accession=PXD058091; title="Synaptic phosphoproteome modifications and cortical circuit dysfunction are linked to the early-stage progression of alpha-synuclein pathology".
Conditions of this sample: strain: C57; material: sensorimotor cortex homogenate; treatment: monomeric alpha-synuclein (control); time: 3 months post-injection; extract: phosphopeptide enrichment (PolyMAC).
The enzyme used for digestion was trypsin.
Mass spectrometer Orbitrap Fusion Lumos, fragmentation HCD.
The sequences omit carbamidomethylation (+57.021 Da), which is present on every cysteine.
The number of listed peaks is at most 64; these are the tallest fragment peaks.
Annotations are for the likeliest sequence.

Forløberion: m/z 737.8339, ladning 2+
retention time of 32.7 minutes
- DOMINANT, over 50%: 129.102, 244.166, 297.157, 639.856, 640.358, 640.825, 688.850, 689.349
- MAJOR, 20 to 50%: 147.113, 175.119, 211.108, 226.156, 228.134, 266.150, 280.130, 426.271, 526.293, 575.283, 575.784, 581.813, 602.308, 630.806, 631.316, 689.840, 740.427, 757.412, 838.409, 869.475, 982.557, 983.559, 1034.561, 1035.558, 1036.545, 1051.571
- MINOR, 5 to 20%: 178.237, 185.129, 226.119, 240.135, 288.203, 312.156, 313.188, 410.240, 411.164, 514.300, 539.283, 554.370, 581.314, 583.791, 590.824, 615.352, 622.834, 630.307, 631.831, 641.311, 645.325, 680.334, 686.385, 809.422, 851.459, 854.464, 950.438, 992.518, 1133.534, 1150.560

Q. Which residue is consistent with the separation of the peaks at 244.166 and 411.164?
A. A difference of 166.998 is observed; it matches serine (S) with phosphorylation, residue mass 166.998.

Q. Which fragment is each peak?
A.
147.113  y1 +K
244.166  y2 +P
411.164  y3 +S[Phospho]
838.409  y7
228.134  b2 +VQ
129.102  y1-18
226.156  y2-18
313.188  y3-98
426.271  y4-98
554.370  y5-98
740.427  y7-98
869.475  y8-98
982.557  y9-98
575.283  y10-98^2
211.108  b2-17
297.157  b3-98
410.240  b4-98
539.283  b5-98
1133.534  b10-98
688.850  precursor-98^2
575.784  y10-98^2+i
689.349  precursor-98^2+i
983.559  y9-98+i

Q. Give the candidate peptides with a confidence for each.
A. VQS[Phospho]LEGEKLS[Phospho]PK
Certainty: almost certain, 99%

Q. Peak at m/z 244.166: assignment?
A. The m/z 244.166 peak is y2, meaning the last 2 residues (PK), charge 1+.